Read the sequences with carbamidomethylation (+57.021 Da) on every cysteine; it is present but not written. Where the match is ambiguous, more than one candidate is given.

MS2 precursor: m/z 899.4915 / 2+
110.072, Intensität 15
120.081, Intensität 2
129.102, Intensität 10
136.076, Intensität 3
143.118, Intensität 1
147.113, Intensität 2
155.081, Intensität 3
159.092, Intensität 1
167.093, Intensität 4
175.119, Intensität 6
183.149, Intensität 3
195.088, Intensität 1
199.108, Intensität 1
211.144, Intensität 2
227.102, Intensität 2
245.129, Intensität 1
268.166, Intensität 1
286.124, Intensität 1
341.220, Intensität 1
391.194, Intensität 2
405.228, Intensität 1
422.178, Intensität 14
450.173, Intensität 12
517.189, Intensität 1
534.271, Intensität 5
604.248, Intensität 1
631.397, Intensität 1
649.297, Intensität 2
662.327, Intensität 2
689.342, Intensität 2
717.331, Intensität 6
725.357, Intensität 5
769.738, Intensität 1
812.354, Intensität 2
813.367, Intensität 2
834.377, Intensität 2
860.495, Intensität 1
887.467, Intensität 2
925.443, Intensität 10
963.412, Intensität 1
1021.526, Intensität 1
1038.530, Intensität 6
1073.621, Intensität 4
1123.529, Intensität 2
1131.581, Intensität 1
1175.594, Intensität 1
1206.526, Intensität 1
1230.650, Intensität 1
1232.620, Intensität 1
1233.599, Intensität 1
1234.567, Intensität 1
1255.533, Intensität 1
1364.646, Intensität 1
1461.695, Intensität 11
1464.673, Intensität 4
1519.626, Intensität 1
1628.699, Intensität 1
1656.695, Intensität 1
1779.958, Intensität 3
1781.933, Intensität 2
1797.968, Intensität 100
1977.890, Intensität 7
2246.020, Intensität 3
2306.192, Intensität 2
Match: GPIREGDILTLLESER
Estimated confidence: 90%
Formula: C77H132N22O27
Theoretical neutral mass: 1796.9632 Da
Precursor error: +2.9 ppm
Bonds covered: 5 of 15
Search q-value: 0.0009
Protein match: 40S ribosomal protein S28 (LOC104584494, I1HW13)
Stretches of unproven order: G1-P2, R4-D7, I8-E13, S14-E15
What each peak is:
175.119: y1
391.194: y3
1073.621: y9
155.081: b2
268.166: b3
725.357: b7
1797.968: precursor

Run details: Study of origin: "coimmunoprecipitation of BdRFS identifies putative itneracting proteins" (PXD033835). Organism of origin: Brachypodium distachyon. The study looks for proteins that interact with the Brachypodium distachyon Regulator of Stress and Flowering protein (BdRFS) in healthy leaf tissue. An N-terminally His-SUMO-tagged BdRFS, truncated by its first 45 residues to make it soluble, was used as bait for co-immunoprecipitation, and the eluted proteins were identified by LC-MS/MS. Experimental condition: material: leaf; health: healthy; extract: co-immunoprecipitation eluate, in-gel trypsin digest. Peptides were generated by digestion with trypsin. Note that the instrument was Q Exactive HF. Fragments with a clear isotope pattern were recalculated as singly charged ions.